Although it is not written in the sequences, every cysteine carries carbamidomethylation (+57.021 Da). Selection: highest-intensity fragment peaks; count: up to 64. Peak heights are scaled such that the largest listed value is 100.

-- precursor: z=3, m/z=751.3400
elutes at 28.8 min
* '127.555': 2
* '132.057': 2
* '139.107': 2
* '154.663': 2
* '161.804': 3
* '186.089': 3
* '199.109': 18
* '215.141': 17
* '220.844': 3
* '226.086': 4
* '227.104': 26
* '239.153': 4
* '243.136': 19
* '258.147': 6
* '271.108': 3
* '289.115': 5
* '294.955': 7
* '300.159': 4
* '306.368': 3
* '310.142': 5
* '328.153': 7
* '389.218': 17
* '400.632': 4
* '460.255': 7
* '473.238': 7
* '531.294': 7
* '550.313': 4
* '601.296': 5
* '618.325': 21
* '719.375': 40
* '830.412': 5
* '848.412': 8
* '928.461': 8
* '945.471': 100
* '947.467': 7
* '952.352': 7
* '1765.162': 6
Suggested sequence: LEGQCSTESN(+0.98)SLPETSAANQK, tentative, 55%; alternatively LEGQ(+0.98)CSTESNSLPETSAANQK, speculative, 35%
The peaks do not settle the modification site.
Protein match: Serine-rich coiled-coil domain-containing protein 1 (CCSER1, Q9C0I3)
Location: 326-346
Organism: Homo sapiens
Neutral mass: 2250.998 Da
Labelled peaks under the best match:
int. GQ	186.09
int. PE-CO	199.11
a(2)	215.14
int. PE	227.10
b(2)	243.14
y(2)-NH3	258.15
b(3)	300.16
int. PET-H2O	310.14
int. PET	328.15
y(3)	389.22
y(4)	460.26
y(9)(2+)	473.24
y(5)	531.29
y(6)-NH3	601.30
y(6)	618.33
y(7)	719.38
y(8)-H2O	830.41
y(8)	848.41
y(9)	945.47

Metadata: Sample source (organism): Homo sapiens. Protein digestion was performed with trypsin. Which fragmentation method? HCD.